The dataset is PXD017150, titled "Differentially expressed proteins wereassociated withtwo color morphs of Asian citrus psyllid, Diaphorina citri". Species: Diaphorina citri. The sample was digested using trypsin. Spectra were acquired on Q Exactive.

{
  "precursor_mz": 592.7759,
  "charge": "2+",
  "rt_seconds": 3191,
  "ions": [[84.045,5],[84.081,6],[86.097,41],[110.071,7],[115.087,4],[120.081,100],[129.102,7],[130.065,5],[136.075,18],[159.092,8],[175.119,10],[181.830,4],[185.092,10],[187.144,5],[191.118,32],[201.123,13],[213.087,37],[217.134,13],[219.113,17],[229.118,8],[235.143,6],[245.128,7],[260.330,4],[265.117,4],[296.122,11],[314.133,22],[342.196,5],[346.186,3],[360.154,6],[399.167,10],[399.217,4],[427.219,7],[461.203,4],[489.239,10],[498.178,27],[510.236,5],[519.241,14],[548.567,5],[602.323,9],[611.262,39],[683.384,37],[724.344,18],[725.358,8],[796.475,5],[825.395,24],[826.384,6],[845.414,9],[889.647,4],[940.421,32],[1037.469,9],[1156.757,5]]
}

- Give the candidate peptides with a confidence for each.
  FPDTILSC[Methylthio]SR (confidence 99%)

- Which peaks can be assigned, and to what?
  120.081 -> imm. F, 86.097 -> imm. L/I, 611.262 -> y5, 213.087 -> int(PD), 940.421 -> y8, 498.178 -> y4, 825.395 -> y7, 314.133 -> int(PDT), 724.344 -> y6, 519.241 -> y9++, 201.123 -> int(LS), 217.134 -> a2, 296.122 -> int(PDT-H2O), 185.092 -> int(PD-CO), 175.119 -> y1, 1037.469 -> y9, 427.219 -> int(PDTI), 245.128 -> b2, 360.154 -> b3, 510.236 -> y9-H2O++, 461.203 -> b4

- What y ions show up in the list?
  y1, y4, y5, y6, y7, y8 and y9.